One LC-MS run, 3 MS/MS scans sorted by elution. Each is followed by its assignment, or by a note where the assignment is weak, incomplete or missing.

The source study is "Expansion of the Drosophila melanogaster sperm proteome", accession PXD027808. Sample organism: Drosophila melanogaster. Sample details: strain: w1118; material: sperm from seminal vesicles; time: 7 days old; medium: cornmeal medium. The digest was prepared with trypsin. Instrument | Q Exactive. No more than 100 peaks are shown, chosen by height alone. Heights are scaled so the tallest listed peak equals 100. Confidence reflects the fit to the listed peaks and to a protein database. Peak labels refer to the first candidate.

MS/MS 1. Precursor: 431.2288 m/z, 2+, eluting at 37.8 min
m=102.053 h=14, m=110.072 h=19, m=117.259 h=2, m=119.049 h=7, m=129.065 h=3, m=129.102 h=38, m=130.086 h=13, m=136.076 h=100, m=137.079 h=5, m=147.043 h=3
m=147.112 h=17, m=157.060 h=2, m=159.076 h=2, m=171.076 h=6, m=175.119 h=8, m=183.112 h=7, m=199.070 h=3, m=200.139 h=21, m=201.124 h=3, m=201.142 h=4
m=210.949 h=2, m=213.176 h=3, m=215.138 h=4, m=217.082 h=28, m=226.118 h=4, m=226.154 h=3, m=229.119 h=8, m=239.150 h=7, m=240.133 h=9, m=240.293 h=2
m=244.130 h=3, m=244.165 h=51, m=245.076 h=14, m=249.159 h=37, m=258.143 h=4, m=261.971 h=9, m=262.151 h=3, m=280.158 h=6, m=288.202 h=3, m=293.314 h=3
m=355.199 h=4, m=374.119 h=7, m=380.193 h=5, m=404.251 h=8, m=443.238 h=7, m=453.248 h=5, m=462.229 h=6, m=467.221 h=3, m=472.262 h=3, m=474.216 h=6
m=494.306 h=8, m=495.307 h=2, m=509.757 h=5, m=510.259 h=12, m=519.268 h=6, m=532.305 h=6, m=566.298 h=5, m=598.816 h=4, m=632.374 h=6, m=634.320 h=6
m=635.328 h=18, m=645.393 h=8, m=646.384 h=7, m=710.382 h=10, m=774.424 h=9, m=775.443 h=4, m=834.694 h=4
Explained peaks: none made
Best candidate: no reliable match

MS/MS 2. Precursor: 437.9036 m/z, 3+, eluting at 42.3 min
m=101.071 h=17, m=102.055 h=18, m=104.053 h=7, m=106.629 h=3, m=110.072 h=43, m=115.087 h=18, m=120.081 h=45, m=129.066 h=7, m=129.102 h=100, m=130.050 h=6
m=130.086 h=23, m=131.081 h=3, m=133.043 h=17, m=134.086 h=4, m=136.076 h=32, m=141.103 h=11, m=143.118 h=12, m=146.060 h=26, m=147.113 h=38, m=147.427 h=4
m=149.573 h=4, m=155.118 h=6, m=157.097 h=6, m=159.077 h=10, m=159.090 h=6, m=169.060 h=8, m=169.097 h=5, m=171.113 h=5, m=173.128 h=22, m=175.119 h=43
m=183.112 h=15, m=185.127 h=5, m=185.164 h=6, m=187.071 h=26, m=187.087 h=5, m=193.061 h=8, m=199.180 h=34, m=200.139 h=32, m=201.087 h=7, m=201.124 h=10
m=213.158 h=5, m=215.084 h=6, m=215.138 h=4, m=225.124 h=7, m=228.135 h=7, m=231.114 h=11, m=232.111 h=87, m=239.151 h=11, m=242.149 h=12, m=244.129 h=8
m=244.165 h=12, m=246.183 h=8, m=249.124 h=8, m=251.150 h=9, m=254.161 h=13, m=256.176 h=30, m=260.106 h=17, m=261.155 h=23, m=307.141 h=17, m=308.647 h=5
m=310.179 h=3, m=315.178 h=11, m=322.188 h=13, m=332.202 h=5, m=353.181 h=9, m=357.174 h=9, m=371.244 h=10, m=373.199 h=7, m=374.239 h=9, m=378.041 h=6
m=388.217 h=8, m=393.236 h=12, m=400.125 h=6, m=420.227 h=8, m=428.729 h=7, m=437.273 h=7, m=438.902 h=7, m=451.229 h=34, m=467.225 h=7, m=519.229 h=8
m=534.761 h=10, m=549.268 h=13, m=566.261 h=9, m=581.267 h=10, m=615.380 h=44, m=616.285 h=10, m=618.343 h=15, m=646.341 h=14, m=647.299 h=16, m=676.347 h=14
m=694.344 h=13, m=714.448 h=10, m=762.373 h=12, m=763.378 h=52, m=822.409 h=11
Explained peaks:
  101.071 Imm-Q
  102.055 Imm-E
  110.072 Imm-H
  120.081 b2-NH3++
  136.076 Imm-Y
  175.119 y1
  239.151 b2-NH3
  256.176 b2
  393.236 b3
  451.229 y7-H2O++
  467.225 y3
  581.267 y4
  618.343 b5
  676.347 y5-H2O
  694.344 y5
  822.409 y6
Best candidate: VRHPQLNYER, probability 90%
Protein match: non-specific serine/threonine protein kinase (Dmel\CG2577, Q9VYN5)
Location: 52-61
Species: Drosophila melanogaster
Order not shown by the fragments: V1-R2, Y8-E9

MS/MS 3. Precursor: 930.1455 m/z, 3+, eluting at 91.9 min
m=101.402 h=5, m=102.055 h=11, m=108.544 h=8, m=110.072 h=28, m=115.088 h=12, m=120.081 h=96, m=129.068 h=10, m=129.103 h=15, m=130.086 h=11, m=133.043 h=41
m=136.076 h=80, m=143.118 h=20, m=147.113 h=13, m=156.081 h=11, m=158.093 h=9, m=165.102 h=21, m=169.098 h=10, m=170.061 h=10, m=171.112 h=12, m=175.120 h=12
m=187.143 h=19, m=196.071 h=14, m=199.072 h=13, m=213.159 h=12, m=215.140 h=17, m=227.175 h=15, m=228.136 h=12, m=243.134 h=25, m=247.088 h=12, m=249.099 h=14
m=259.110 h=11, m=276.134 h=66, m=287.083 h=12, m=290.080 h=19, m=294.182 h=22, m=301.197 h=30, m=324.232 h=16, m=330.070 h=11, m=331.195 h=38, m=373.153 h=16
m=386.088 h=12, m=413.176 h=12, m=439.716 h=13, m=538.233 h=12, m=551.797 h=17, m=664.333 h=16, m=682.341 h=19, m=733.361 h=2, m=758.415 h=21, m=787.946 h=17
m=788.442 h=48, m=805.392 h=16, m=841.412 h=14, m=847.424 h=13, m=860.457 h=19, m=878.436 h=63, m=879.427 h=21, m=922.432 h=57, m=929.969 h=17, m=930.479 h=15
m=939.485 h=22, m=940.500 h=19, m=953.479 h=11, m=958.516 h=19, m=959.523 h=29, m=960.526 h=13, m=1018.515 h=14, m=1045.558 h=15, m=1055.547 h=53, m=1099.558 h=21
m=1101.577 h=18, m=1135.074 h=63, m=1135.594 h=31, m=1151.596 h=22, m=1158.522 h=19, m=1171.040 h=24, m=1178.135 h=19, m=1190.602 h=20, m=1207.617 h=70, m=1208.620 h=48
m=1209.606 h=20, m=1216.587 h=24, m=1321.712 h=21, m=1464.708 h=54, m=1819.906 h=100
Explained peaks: none made
Best candidate: unknown